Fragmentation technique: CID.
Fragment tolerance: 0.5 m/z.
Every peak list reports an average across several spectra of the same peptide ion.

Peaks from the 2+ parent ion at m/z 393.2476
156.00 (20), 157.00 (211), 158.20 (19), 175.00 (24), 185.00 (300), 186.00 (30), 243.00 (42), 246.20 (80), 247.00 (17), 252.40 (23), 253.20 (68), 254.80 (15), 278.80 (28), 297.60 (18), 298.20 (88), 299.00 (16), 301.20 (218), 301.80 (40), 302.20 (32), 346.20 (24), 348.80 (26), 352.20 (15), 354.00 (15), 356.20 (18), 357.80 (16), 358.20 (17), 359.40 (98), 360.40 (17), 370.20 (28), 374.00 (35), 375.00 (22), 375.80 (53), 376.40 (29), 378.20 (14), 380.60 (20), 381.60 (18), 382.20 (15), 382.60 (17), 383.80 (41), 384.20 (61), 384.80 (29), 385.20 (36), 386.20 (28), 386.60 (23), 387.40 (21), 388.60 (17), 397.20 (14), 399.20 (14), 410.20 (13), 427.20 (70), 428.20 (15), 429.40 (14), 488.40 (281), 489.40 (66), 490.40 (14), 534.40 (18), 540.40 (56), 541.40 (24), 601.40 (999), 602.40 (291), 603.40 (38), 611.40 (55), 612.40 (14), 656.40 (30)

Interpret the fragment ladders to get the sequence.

With a charge of 2+, the precursor at m/z 393.2476 amounts to 784.481 Da as a neutral molecule.

The y ladder begins at 19.018 (water plus a proton) and is read from the C-terminus:
y2 246.20: +227.18 = a gap that fits A + R, or K/Q + V, or L/I + N (order open)
y3 359.40: +113.20 = L/I
y4 488.40: +129.00 = E
y5 601.40: +113.00 = L/I
Final y -> MH+: 184.09 = a gap that fits A + L/I, or P + S (order open)

b fragments, read from the N-terminus, starting with one proton (1.007):
b2 185.00: +183.99 = a gap that fits A + L/I, or P + S (order open)
b3 298.20: +113.20 = L/I
b4 427.20: +129.00 = E
b5 540.40: +113.20 = L/I
b6 611.40: +71.00 = A
Subtracting water and the last b ion from MH+: 156.08 = R

Together the steps give {183.99}LELAR, with each open stretch written as its mass. Each L may be isoleucine.

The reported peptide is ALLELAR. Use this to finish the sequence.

The gap of 183.99 is AL, calculated 184.121.
Its calculated mass is 784.481 Da, and the precursor gives 784.481.

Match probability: 99%
Annotation:
- y1-18 or a2, 157.00
- b2, 185.00
- y2, 246.20
- b3, 298.20
- y5^2+, 301.20
- y3, 359.40
- y3 iso1, 360.40
- b4, 427.20
- b4 iso1, 428.20
- y4, 488.40
- y4 iso1, 489.40
- b5, 540.40
- b5 iso1, 541.40
- y5, 601.40
- y5 iso1, 602.40
- b6, 611.40
- b6 iso1, 612.40